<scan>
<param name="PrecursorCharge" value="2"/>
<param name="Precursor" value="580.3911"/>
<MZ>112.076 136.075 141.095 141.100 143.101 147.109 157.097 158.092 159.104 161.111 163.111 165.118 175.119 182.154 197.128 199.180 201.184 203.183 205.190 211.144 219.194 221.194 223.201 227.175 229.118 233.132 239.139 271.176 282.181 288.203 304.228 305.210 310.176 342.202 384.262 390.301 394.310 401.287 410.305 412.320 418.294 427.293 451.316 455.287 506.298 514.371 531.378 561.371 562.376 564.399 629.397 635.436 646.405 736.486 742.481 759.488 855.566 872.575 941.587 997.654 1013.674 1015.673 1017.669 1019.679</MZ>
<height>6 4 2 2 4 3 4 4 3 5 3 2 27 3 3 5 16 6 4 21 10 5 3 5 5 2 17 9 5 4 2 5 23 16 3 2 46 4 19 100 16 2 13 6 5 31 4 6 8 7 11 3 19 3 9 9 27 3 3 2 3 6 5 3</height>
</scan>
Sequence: [iTRAQ8plex]-ILDLLLR, high, 85%; alternatively [iTRAQ8plex]-LIDLLIR, very low, 15%
Molecular formula: C47[13C]7H98N13[15N]O13
Calculated monoisotopic mass: 1158.7643 Da
Explained intensity: 29%
Cleavages seen: 6 of 6
Measured neutral mass: 1158.768 Da
Order not fixed by the main ion series: none
Peak labels for the first candidate: {"y1-NH3": 158.09, "y1": 175.12, "y2-NH3": 271.18, "y2": 288.20, "cleaved tag": 305.21, "int LDL": 342.20, "y3-NH3": 384.26, "a1": 390.30, "y3": 401.29, "b1": 418.29, "int LDLL": 455.29, "y4": 514.37, "b2": 531.38, "y5": 629.40, "b3": 646.41, "y6": 742.48, "b4": 759.49, "b5": 872.58}

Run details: Species sampled: Phaeodactylum tricornutum. Recorded for this sample: material: cells. The enzyme used for digestion was trypsin. Acquisition was done on LTQ Orbitrap Velos.